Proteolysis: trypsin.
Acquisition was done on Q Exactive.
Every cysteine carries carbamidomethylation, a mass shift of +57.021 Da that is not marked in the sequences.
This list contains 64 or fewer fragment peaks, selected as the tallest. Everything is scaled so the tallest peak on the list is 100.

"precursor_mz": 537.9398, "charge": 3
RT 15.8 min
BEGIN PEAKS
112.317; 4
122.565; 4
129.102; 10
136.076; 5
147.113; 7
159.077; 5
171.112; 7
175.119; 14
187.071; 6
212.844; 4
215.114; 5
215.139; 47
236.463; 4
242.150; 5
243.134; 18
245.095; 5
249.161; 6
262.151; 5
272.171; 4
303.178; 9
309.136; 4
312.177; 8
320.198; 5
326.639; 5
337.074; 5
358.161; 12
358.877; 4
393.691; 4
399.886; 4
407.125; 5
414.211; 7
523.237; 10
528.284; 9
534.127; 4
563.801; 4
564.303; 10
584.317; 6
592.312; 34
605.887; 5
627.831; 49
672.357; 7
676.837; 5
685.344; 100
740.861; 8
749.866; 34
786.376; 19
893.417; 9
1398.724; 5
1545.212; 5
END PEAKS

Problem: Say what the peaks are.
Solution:
175.119  y1
303.178  y3
786.376  y7
393.691  y7++
528.284  y9++
563.801  y10++
592.312  y11++
627.831  y12++
685.344  y13++
749.866  y14++
243.134  b2
358.161  b3
215.114  y2-NH3
414.211  y4-H2O
676.837  y13-NH3++
740.861  y14-H2O++
215.139  a2
159.077  internal DA-CO
187.071  internal DA
242.150  internal GAL

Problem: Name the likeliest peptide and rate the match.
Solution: LEDAGALRPQEEAGR
Confidence: near certain, 99%

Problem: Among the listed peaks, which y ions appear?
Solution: y1, y3, y7, y9, y10, y11, y12, y13 and y14.

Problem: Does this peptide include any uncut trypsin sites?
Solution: None.